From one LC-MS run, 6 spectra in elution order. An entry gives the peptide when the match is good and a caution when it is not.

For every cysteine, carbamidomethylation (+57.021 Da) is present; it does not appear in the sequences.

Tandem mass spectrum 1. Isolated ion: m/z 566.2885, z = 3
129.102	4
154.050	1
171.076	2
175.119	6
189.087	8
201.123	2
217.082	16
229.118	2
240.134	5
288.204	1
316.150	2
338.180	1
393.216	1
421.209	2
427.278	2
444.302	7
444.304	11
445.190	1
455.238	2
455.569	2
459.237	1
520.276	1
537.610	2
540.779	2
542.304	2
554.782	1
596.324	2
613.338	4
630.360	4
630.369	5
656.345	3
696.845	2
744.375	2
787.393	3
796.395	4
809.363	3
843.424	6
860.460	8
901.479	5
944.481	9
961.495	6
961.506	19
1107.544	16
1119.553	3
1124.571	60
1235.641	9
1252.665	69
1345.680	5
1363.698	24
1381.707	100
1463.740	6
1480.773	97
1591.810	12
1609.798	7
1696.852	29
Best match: SEVEKYTTEADLRR (confidence 0.99)
Modified residues: none
Bonds covered: 9 of 13
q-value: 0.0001
Protein: Uncharacterized protein (CHLRE_12g493950v5, A8JDP6)
Taxon: Chlamydomonas reinhardtii
Matched peaks: y1 = 175.12, y3 = 444.30, y5 = 630.37, y7 = 860.46, y8 = 961.51, y9 = 1124.57, y10 = 1252.67, y11 = 1381.71, y12 = 1480.77, b2 = 217.08, b3 = 316.15, b4 = 445.19, y3-NH3 = 427.28, y4-NH3 = 542.30, y5-NH3 = 613.34, y7-NH3 = 843.42, y8-NH3 = 944.48, y9-NH3 = 1107.54, y10-NH3 = 1235.64, y11-H2O = 1363.70, y12-NH3 = 1463.74, y13-H2O = 1591.81, a2 = 189.09, parent = 1696.85, int EV-CO = 201.12, int EV = 229.12, int KYT = 393.22, int EKY = 421.21, int VEKY = 520.28

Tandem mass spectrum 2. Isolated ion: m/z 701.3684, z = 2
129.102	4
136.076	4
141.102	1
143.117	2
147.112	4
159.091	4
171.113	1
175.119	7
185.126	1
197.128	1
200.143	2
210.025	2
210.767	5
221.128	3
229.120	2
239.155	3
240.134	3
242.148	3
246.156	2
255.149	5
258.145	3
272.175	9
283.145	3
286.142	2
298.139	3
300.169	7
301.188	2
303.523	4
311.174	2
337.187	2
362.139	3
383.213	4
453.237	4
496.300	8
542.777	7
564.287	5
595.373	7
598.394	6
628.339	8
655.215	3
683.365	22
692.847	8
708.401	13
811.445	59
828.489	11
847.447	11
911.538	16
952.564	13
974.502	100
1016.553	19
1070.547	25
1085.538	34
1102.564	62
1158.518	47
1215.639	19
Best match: WLQYSEVIHAR (confidence 0.99)
Modified residues: none
Bonds covered: 9 of 10
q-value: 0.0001
Matched peaks: y1 = 175.12, y2 = 246.16, y3 = 383.21, y4 = 496.30, y5 = 595.37, y7 = 811.45, y8 = 974.50, y9 = 1102.56, y10 = 1215.64, b2 = 300.17, y9-NH3 = 1085.54, y9-H2O^2+ = 542.78, a2 = 272.18, parent-NH3^2+ = 692.85, int EV = 229.12, int LQ = 242.15, imm. Y = 136.08, imm. W = 159.09

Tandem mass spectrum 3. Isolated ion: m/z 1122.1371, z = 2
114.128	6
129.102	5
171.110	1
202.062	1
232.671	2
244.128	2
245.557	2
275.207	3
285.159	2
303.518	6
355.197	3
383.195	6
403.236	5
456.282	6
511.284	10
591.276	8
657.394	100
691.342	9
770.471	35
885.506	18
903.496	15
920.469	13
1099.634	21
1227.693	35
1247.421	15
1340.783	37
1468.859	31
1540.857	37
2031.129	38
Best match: IVKDFTAQIQTLDIPGEVKK (confidence 0.99)
Modified residues: none
Bonds covered: 10 of 19
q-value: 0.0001
Matched peaks: y2 = 275.21, y6 = 657.39, y7 = 770.47, y8 = 885.51, y10 = 1099.63, y11 = 1227.69, y12 = 1340.78, y13 = 1468.86, y18 = 2031.13, b4 = 456.28, b8 = 903.50, y1-H2O = 129.10, int KD = 244.13, int DIPG = 383.20, int PGEVK = 511.28

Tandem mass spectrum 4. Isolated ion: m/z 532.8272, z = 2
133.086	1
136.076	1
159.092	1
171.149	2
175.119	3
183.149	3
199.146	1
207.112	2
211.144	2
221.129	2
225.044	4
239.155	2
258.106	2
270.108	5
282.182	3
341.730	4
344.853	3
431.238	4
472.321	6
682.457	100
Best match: DGPLPLALLR (confidence 0.90)
Modified residues: none
Bonds covered: 4 of 9
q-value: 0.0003
Matched peaks: y1 = 175.12, y4 = 472.32, y6 = 682.46, y6^2+ = 341.73, b3 = 270.11, int PL-CO = 183.15, int PL = 211.14, int PLA = 282.18

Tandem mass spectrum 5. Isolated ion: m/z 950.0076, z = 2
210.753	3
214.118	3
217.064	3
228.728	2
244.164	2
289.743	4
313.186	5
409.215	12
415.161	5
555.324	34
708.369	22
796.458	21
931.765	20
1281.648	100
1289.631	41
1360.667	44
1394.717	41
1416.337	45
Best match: NVVLLACDAFGALPPVSR (confidence 0.90)
Modified residues: only the fixed ones
Bonds covered: 6 of 17
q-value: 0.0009
Protein: phosphoenolpyruvate carboxykinase (ATP) (CHLRE_02g141400v5, A8J0N7)
Taxon: Chlamydomonas reinhardtii
Matched peaks: y5 = 555.32, y8 = 796.46, y12 = 1289.63, y13 = 1360.67, b2 = 214.12, b3 = 313.19

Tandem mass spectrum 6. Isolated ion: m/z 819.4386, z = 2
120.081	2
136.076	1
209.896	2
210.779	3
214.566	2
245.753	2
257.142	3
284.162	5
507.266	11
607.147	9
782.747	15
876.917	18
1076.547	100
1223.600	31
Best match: ITSIFPFPLDGFQR (confidence 0.60)
Matched peaks: y4 = 507.27, y9 = 1076.55, y10 = 1223.60, b3-H2O = 284.16, imm. F = 120.08

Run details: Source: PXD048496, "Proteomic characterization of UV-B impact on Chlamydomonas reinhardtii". Source organism: Chlamydomonas reinhardtii. Sample details: material: cells, membrane-enriched pellet; treatment: control (UV-B blocked); time: 16 h; medium: High Salt Medium. Protease for the digest: trypsin. Instrument | Q Exactive HF.